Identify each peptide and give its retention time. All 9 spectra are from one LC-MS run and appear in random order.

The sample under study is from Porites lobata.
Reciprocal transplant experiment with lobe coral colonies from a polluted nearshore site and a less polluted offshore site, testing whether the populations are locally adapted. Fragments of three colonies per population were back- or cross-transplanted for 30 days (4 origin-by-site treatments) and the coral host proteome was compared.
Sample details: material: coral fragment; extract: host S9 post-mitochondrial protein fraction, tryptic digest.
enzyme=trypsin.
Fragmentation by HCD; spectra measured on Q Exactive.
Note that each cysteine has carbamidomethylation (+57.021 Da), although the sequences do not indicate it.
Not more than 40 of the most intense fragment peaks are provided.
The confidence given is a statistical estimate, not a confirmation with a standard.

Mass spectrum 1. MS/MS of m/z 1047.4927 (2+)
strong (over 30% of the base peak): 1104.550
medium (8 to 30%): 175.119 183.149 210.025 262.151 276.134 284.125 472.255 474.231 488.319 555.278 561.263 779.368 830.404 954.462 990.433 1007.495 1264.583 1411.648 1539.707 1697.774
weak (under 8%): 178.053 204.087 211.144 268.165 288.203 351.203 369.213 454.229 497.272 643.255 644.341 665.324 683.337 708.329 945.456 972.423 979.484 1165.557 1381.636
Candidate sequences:
1. ADPLGTQFCPPFCDTVIR: 99%
Peak annotations: y1 at 175.119, y2 at 288.203, y4 at 488.319, y8 at 1007.495, y9 at 1104.550, y10 at 1264.583, y11 at 1411.648, y12 at 1539.707, y14 at 1697.774, y16++ at 954.462, b3 at 284.125, b5 at 454.229, b6 at 555.278, b7 at 683.337, b8 at 830.404, b9 at 990.433, y16-H2O++ at 945.456, b7-H2O at 665.324, b9-H2O at 972.423, internal-PL-CO at 183.149, internal-PL at 211.144, internal-PLG at 268.165, internal-QF at 276.134, internal-PLGT at 369.213, internal-PLGTQ at 497.272, internal-PLGTQF at 644.341
Recorded at 73.0 min

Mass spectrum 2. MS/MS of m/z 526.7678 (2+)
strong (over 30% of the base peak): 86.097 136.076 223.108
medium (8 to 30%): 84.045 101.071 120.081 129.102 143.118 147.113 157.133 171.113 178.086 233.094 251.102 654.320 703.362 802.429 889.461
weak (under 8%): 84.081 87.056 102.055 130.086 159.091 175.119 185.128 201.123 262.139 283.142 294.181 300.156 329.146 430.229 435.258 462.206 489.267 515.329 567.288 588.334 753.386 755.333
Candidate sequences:
1. YSVDVNLDK: 99%
Peak annotations: y1 at 147.113, y2 at 262.139, y4 at 489.267, y5 at 588.334, y6 at 703.362, y7 at 802.429, y8 at 889.461, b2 at 251.102, y1-H2O at 129.102, y1-NH3 at 130.086, b2-H2O at 233.094, a2 at 223.108, internal-DVN at 329.146, imm K-NH3 at 84.081, imm L/I at 86.097, imm N at 87.056, imm Y at 136.076
Recorded at 44.9 min

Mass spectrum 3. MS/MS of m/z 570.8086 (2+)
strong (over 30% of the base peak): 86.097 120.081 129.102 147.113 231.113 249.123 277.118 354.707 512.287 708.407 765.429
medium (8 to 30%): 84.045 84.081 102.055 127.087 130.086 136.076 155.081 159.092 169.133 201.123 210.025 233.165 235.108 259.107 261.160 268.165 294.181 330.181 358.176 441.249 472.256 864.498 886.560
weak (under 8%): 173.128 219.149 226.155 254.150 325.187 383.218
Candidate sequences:
1. EFVGPVAFFK: 99%
Peak annotations: y1 at 147.113, y2 at 294.181, y3 at 441.249, y4 at 512.287, y6 at 708.407, y6++ at 354.707, y7 at 765.429, y7++ at 383.218, y8 at 864.498, b2 at 277.118, y1-H2O at 129.102, y1-NH3 at 130.086, b2-H2O at 259.107, b3-H2O at 358.176, a1 at 102.055, a2 at 249.123, internal-GP-CO at 127.087, internal-GP at 155.081, internal-VGP at 254.150, internal-PVA at 268.165, internal-GPVA at 325.187, imm E-H2O at 84.045, imm K-NH3 at 84.081, imm F at 120.081
Recorded at 76.1 min

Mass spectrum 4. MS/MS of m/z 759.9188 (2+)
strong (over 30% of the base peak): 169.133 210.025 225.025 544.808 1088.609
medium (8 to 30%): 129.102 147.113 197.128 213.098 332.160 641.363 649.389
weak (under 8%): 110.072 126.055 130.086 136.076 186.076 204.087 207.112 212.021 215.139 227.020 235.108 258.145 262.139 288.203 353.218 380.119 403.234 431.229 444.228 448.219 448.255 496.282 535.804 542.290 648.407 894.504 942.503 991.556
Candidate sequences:
1. YAPVPPGPVPPATQK: 99%
Peak annotations: y1 at 147.113, y6 at 641.363, y9 at 894.504, y10 at 991.556, y10++ at 496.282, y11 at 1088.609, y11++ at 544.808, b2 at 235.108, b3 at 332.160, b4 at 431.229, y1-H2O at 129.102, y1-NH3 at 130.086, y2-NH3 at 258.145, y11-H2O++ at 535.804, a2 at 207.112, a4 at 403.234, internal-PV-CO at 169.133, internal-PV at 197.128, internal-PVPPG at 448.255, imm Y at 136.076
Recorded at 43.3 min

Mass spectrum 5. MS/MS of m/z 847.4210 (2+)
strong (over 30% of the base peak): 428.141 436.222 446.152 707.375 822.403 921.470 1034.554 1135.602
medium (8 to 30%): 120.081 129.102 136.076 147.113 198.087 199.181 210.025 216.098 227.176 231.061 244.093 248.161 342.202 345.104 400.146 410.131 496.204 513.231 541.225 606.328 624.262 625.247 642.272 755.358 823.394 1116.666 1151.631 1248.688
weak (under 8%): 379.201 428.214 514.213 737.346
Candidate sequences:
1. DDNTLTIVDTGIGMTK: 99%
Peak annotations: y1 at 147.113, y2 at 248.161, y3 at 379.201, y4 at 436.222, y6 at 606.328, y7 at 707.375, y8 at 822.403, y9 at 921.470, y10 at 1034.554, y11 at 1135.602, y12 at 1248.688, b2 at 231.061, b3 at 345.104, b4 at 446.152, y1-H2O at 129.102, b4-H2O at 428.141, b5-H2O at 541.225, b6-H2O at 642.272, b7-H2O at 755.358, internal-NT-H2O at 198.087, internal-NT at 216.098
Recorded at 67.5 min

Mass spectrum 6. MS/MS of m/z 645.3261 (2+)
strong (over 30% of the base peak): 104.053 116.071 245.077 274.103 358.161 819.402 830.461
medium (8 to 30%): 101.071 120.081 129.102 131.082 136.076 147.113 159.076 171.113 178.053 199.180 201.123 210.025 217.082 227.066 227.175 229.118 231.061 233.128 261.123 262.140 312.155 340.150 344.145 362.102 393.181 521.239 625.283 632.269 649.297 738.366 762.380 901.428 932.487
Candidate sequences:
1. EDLLGLQQMDK: 99%
Peak annotations: y1 at 147.113, y2 at 262.140, y3 at 393.181, y4 at 521.239, y5 at 649.297, y6 at 762.380, y7 at 819.402, y8 at 932.487, b2 at 245.077, b3 at 358.161, y1-H2O at 129.102, y5-NH3 at 632.269, b2-H2O at 227.066, b3-H2O at 340.150, a2 at 217.082, internal-LG at 171.113, internal-LL-CO at 199.180, internal-DL-CO at 201.123, internal-LL at 227.175, internal-DL at 229.118, imm Q at 101.071, imm M at 104.053
Likely interfering peptide: SADIYLSDEFK (2+), giving b2 at 159.076, b3 at 274.103, y5 at 625.283, y6 at 738.366, y7 at 901.428
Recorded at 58.9 min

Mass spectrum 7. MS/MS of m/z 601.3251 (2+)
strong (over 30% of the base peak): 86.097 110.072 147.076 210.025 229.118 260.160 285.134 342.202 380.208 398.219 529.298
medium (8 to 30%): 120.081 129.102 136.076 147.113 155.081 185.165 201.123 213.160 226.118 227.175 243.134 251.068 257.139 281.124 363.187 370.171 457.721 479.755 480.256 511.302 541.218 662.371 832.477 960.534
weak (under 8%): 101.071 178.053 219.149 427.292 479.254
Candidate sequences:
1. SGPGAGISVLSEK: 99%
Peak annotations: y1 at 147.113, y3 at 363.187, y6 at 662.371, y8 at 832.477, y10 at 960.534, y11++ at 529.298, b5 at 370.171, y1-H2O at 129.102, b4-H2O at 281.124, imm L/I at 86.097
Recorded at 46.9 min

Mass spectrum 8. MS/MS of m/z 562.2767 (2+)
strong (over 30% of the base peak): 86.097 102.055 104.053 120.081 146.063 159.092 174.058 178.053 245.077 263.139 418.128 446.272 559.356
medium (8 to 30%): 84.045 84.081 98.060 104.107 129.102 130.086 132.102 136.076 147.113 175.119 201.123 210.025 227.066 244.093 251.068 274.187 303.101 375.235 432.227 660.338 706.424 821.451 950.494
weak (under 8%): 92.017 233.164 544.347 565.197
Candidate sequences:
1. (ac)-MEDFLATVR: 99%
Peak annotations: y1 at 175.119, y2 at 274.187, y3 at 375.235, y4 at 446.272, y5 at 559.356, y6 at 706.424, y7 at 821.451, y8 at 950.494, b1 at 174.058, b2 at 303.101, b3 at 418.128, b4 at 565.197, a1 at 146.063, internal-TV at 201.123, internal-ED-H2O at 227.066, internal-ED at 245.077, imm E-H2O at 84.045, imm L/I at 86.097, imm E at 102.055, imm M at 104.053, imm F at 120.081
Recorded at 85.2 min

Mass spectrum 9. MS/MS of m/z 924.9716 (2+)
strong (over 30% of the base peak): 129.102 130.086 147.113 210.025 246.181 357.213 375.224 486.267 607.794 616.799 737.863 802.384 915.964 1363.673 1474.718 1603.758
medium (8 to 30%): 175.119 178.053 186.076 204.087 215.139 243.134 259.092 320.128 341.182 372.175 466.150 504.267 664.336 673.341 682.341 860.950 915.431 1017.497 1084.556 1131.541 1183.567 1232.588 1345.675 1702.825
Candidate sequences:
1. ELSRPPSSYNTLEEVK: 98%
Peak annotations: y1 at 147.113, y2 at 246.181, y3 at 375.224, y4 at 504.267, y12 at 1363.673, y12++ at 682.341, b2 at 243.134, b4 at 486.267, b9 at 1017.497, b10 at 1131.541, b11 at 1232.588, b11++ at 616.799, b12 at 1345.675, b12++ at 673.341, b13 at 1474.718, b13++ at 737.863, b14 at 1603.758, b14++ at 802.384, b15 at 1702.825, y1-H2O at 129.102, y1-NH3 at 130.086, y3-H2O at 357.213, b11-H2O++ at 607.794, b12-H2O++ at 664.336, a2 at 215.139, precursor-H2O++ at 915.964, internal-EE at 259.092, internal-LEE at 372.175
Recorded at 45.3 min